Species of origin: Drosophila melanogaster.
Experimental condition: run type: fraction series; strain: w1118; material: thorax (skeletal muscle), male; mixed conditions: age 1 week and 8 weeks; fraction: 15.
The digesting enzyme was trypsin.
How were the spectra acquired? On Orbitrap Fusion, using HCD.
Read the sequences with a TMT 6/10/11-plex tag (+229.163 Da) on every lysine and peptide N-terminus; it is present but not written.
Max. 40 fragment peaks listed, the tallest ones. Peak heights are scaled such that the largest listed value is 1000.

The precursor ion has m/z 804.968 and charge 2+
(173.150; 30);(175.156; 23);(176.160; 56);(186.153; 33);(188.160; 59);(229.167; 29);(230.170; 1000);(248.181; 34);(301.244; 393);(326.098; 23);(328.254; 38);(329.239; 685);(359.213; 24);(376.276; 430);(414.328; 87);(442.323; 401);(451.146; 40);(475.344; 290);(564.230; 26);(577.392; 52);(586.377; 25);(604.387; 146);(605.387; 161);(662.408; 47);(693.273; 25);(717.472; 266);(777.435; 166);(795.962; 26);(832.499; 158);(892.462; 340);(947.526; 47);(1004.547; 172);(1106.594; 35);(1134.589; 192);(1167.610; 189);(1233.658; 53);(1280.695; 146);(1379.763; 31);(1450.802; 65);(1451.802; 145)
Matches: {"VIYGDDLEVK": 0.99}
Intensity explained: 90%
Bond coverage: 9 of 9
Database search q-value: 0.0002
Precursor neutral mass: 1607.921 Da
Order not shown by the fragments: none
Assignments:
- 230.17: intact tag
- 301.24: a1
- 329.24: b1
- 376.28: y1
- 414.33: a2
- 442.32: b2
- 451.15: int(YGDD)
- 475.34: y2
- 577.39: a3
- 586.38: y3-18
- 604.39: y3
- 605.39: b3
- 662.41: b4
- 717.47: y4
- 777.44: b5
- 795.96: prec-18^2
- 832.50: y5
- 892.46: b6
- 947.53: y6
- 1004.55: y7
- 1106.59: a8
- 1134.59: b8
- 1167.61: y8
- 1233.66: b9
- 1280.70: y9